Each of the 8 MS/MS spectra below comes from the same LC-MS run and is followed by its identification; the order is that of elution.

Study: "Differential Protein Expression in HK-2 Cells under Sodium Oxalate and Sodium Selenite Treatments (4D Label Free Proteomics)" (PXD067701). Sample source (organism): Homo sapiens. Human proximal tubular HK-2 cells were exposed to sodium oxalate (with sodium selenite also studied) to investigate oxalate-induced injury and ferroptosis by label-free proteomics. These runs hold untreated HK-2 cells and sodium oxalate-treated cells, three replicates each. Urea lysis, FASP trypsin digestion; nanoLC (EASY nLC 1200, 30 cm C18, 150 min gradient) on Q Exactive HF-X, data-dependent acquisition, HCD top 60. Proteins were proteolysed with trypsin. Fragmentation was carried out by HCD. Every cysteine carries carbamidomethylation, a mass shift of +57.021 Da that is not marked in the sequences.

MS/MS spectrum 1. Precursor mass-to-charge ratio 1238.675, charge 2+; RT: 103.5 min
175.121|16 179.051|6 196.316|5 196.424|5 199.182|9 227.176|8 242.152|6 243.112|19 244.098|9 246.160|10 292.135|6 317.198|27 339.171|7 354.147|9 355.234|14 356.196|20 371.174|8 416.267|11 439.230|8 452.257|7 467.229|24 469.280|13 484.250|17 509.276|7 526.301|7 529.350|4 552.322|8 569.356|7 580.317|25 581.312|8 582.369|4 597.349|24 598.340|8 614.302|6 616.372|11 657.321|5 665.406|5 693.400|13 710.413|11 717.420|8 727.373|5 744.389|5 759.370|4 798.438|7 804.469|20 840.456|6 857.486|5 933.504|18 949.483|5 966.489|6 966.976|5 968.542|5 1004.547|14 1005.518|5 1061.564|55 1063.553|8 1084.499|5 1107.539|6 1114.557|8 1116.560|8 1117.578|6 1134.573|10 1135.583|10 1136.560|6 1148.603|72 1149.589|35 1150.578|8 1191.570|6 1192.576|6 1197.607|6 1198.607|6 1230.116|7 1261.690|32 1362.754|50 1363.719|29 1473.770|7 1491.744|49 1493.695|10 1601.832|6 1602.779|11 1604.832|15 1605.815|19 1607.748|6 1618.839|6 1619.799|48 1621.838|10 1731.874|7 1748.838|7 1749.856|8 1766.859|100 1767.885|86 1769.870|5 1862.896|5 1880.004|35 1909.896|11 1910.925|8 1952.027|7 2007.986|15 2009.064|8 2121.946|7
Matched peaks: y1+ +R 175.12, y2+ +A 246.16, y3+ +A 317.20, y4+ +V 416.27, y5+ +L 529.35, y6+ +S 616.37, y7+ +T 717.42, y8+ +S 804.47, y9+ +E 933.50, y10+ +A 1004.55, y11+ +G 1061.56, y12+ +S 1148.60, y13+ +L 1261.69, y14+ +T 1362.75, y15+ +E 1491.74, y16+ +Q 1619.80, y17+ +F 1766.86, y18+ +I 1880.00, b2+ +II 227.18, b3+ +Q 355.23, b4+ +N 469.28, b5+ +G 526.30, b6+ +A 597.35, b7+ +I 710.41, b8+ +F 857.49, y15-H2O+ 1473.77, y16-H2O+ 1601.83, y16-NH3+ 1602.78, y17-NH3+ 1749.86, y22-H2O++ 1116.56, b4-NH3+ 452.26, b5-NH3+ 509.28, b6-NH3+ 580.32, b7-NH3+ 693.40, b8-NH3+ 840.46, b9-NH3+ 968.54, b11-H2O+ 1197.61, b11-NH3+ 1198.61, a2+ 199.18, int IQ 242.15, int QN 243.11, int IQN 356.20
Shortlist:
1) IIQNGAIFQETLSGAESTSLVAAR: very high, 99%
Mods: none
Protein: Ephrin type-B receptor 2 (EPHB2, P29323)

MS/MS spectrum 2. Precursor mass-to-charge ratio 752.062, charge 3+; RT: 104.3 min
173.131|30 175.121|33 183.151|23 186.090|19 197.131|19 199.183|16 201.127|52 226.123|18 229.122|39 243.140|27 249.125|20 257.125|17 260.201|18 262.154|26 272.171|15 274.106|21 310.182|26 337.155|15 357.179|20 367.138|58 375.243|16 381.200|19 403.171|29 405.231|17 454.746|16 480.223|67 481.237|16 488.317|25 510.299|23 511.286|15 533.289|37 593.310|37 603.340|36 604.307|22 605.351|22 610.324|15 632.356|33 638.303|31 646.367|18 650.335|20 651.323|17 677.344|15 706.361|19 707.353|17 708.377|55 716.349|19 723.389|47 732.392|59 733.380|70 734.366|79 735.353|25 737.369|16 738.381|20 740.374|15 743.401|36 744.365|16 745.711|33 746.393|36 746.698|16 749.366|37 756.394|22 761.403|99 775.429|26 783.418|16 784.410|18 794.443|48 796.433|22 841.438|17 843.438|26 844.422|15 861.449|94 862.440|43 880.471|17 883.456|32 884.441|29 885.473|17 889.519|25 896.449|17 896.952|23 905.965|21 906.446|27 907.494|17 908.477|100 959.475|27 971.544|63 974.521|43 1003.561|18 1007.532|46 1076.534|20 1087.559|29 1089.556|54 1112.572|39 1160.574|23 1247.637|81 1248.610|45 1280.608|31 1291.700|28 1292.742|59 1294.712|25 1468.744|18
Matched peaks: y1+ +R 175.12, y2+ +S 262.15, y3+ +I 375.24, y4+ +I 488.32, y5+ +D 603.34, y6+ +E 732.39, y8+ +LE 974.52, y9+ +D 1089.56, y10+ +A 1160.57, y11+ +S 1247.64, y15++ 861.45, b4+ 405.23, b5+ +Q 533.29, b6+ +V 632.36, b7+ +E 761.40, b7++ 381.20, b8+ +F 908.48, b8++ 454.75, b9+ +V 1007.53, b12+ +SAD 1280.61, y7-H2O+ 843.44, y7-NH3+ 844.42, y13-H2O++ 738.38, b7-H2O+ 743.40, b7-NH3+ 744.37, b10-H2O+ 1076.53, a8+ 880.47, precursor-NH3+++ 746.39, int SAD 274.11, int QVE 357.18
Shortlist:
1) HGPIQVEFVSADLEEDIISR: very high, 99%
Mods: none
Protein: Receptor-type tyrosine-protein phosphatase mu (PTPRM, P28827)

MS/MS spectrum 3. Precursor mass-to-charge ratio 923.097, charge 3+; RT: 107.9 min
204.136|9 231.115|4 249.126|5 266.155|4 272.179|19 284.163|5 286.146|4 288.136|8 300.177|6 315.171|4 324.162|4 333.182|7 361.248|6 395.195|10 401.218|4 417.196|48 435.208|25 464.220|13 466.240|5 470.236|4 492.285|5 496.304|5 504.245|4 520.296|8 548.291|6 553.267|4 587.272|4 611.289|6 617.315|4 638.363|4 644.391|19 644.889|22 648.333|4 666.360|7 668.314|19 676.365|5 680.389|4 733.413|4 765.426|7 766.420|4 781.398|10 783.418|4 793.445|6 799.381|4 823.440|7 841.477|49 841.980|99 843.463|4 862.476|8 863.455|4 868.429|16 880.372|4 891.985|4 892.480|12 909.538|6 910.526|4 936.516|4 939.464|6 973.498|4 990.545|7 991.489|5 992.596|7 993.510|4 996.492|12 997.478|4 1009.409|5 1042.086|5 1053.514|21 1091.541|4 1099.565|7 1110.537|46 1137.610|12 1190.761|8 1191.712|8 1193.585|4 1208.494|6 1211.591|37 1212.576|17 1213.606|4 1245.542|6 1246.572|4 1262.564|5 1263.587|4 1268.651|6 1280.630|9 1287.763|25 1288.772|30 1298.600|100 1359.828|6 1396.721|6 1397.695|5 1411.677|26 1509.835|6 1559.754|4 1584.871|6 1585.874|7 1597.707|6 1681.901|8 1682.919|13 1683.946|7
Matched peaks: y3+ +TLK 361.25, y4+ +M 492.29, y6+ +QL 733.41, y7+ +E 862.48, y8+ +Q 990.55, y9+ +F 1137.61, y10+ +M 1268.65, y12+ +GA 1396.72, y13+ +Y 1559.75, b10+ 1208.49, y8-NH3+ 973.50
Shortlist:
1) YEDSQQEEAQYGAMFQEQLMTLK: high, 90%
Mods: none
Protein: Nuclear mitotic apparatus protein 1 (NUMA1, Q14980)

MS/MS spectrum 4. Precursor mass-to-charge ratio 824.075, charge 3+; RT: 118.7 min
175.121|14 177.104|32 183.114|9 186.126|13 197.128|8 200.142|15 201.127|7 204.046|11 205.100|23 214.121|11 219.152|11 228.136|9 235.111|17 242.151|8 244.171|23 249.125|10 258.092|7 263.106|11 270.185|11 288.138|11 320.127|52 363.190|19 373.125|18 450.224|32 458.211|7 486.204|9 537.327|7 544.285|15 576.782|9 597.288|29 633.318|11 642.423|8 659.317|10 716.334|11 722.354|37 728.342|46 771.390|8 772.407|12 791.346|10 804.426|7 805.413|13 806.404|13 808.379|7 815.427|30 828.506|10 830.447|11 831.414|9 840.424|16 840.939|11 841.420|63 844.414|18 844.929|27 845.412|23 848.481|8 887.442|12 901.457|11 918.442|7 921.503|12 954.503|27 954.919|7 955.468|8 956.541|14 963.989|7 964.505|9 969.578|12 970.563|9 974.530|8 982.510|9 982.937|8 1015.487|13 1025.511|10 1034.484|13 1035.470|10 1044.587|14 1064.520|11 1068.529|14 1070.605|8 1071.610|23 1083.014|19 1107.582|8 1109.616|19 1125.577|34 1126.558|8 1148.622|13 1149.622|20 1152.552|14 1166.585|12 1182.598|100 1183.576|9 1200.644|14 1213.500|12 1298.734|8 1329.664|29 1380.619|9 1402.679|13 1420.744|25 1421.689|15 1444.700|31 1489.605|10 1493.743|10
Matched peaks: y4+ 544.29, y5+ +D 659.32, y6+ +L 772.41, y7+ +D 887.44, y8+ +Q 1015.49, y9+ +H 1152.55, y9++ 576.78, y10++ +I 633.32, y12+ +LD 1493.74, y14++ +SV 840.42, y17++ +CDI 1034.48, y18++ +P 1083.01, y18+++ 722.35, b7+ 791.35, b13++ 728.34, y14-H2O++ 831.41, b3-H2O+ 288.14
Shortlist:
1) GTFPCDISVLDIHQDLDWNPK: high, 90%
Mods: only the fixed ones
Protein: Ubiquitin carboxyl-terminal hydrolase 47 (USP47, Q96K76)

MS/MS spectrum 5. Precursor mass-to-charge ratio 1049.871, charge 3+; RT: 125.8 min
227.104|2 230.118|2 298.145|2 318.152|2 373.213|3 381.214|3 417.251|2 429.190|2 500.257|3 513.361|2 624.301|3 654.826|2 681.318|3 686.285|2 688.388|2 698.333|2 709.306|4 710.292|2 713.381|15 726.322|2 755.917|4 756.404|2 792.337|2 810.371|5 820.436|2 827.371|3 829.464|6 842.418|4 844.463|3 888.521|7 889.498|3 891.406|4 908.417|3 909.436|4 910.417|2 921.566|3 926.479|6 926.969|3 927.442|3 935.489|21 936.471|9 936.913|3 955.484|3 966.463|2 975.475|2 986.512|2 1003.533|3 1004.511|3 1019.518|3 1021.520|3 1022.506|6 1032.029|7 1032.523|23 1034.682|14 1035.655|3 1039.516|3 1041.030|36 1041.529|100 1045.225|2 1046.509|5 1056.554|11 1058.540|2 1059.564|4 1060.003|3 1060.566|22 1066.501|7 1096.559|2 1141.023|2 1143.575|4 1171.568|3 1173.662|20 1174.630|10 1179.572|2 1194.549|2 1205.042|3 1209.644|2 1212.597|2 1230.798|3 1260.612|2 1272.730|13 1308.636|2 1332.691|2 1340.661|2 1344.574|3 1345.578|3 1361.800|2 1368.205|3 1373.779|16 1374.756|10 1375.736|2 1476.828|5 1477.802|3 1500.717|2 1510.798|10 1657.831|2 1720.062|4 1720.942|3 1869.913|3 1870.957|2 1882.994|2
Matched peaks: y8+ 844.46, y10+ +PD 1056.55, y11+ +D 1171.57, y12+ +H 1308.64, y12++ 654.83, b10+ 1096.56, b11+ +I 1209.64, b12+ +M 1340.66, b14++ +WL 820.44, b18++ 1046.51, y7-H2O+ 713.38, y10-NH3+ 1039.52, y13-H2O++ 681.32
Shortlist:
1) VREDLPEGTVIMWLEAHDPDLGQSGQVR: high, 90%
Mods: none
Protein: Protocadherin Fat 1 (FAT1, Q14517)
Looks chimeric with: RPILQSLLLPVMDQDYAK/2 at m/z 1050.59, with y3+ 381.21, y5+ 624.30, y10+ 1179.57, b11+ 1230.80

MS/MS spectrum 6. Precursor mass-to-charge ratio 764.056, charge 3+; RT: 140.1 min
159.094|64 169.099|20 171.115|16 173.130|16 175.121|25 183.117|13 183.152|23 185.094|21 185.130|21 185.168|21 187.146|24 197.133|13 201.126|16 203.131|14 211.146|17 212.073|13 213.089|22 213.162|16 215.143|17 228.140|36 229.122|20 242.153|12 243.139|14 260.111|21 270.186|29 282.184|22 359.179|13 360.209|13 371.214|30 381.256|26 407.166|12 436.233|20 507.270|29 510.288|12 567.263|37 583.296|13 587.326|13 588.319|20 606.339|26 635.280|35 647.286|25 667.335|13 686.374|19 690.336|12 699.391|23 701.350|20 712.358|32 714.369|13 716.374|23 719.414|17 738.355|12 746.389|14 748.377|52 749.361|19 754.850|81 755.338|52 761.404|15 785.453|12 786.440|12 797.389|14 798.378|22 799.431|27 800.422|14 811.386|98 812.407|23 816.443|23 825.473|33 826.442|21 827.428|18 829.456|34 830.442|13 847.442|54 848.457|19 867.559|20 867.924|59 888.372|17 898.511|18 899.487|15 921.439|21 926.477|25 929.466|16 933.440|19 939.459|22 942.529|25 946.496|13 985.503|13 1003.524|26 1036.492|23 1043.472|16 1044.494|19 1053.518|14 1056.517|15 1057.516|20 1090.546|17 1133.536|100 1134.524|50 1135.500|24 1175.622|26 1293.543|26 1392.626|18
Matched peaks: y7+ 761.40, y8+ +C 921.44, y10+ +PD 1133.54, y10++ 567.26, y11+ +C 1293.54, y11++ 647.29, y12+ +V 1392.63, y18++ 1053.52, b2+ +AL 185.13, b3+ +W 371.21, b6+ +FPA 686.37, b8+ +LV 898.51, y18-H2O++ 1044.49, immonium W 159.09
Shortlist:
1) ALWFPALVVCPDCSDEIAVK: high, 90%
Mods: only the fixed ones
Protein: AT-rich interactive domain-containing protein 4B (ARID4B, Q4LE39)

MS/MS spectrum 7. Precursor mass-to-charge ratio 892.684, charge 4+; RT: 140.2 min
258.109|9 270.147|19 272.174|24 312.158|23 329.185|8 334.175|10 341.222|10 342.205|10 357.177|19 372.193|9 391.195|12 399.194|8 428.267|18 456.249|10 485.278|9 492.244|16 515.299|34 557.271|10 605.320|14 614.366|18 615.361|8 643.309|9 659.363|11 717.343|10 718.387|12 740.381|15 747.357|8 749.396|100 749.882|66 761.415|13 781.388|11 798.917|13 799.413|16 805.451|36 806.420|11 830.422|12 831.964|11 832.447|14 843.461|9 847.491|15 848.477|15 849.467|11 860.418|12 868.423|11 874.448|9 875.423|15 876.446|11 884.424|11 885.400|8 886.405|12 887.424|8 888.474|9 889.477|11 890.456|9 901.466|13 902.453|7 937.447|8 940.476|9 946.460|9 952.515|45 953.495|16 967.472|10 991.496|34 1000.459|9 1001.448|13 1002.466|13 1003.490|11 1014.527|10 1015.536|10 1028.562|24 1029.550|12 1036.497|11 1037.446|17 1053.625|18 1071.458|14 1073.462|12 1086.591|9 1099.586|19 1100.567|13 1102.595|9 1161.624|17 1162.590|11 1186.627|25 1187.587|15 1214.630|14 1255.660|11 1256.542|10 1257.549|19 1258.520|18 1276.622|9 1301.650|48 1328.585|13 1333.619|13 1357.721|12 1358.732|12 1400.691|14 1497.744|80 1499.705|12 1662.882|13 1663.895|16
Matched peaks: y2+ +PR 272.17, y4+ +GV 428.27, y5+ +S 515.30, y6+ +V 614.37, y8+ +DF 876.45, y9+ +D 991.50, y11+ +GI 1161.62, y12+ +D 1276.62, b4+ 372.19, b5+ +I 485.28, b7+ +FD 747.36
Shortlist:
1) TAQAIFDDSYLGYSVAVGDFNGDGIDDFVSGVPR: high, 90%
Mods: none
Protein: Integrin alpha-V (ITGAV, P06756)

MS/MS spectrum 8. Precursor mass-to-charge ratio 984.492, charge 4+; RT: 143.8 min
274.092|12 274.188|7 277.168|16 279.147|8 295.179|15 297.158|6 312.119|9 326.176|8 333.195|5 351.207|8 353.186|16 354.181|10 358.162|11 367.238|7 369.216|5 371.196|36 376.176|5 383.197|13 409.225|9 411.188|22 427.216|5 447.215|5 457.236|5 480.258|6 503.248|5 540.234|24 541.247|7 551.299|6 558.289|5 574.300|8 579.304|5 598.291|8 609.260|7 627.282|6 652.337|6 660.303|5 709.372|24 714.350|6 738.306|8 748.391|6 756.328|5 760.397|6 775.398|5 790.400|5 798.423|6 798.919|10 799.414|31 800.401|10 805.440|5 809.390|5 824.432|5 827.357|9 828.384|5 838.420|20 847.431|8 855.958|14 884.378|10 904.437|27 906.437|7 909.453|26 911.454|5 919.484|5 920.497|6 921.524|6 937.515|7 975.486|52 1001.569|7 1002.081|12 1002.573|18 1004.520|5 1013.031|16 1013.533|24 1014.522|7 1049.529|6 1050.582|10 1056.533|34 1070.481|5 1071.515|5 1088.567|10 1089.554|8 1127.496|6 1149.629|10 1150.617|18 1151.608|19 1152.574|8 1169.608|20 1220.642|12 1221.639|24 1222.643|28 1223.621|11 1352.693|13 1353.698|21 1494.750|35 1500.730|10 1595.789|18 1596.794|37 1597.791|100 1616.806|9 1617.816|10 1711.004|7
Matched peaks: y2+ +VR 274.19, y4+ +ND 503.25, y5+ +A 574.30, y8+ +GSW 904.44, y10+ +IA 1088.57, y14++ 760.40, y15+ +P 1616.81, y19++ 1013.03, y20++ +S 1056.53, b3+ +DIE 358.16, b4+ +V 457.24, y10-NH3+ 1071.52, y15-NH3++ 800.40, y19-NH3++ 1004.52, y23-NH3++ 1221.64, y19++ iso1 1013.53, y15+ iso1 1617.82
Shortlist:
1) DIEVTSSPDDSIGCLSFSPPTLPGNFLIAGSWANDVR: high, 90%
Mods: only the fixed ones
Protein: mRNA export factor RAE1 (RAE1, P78406)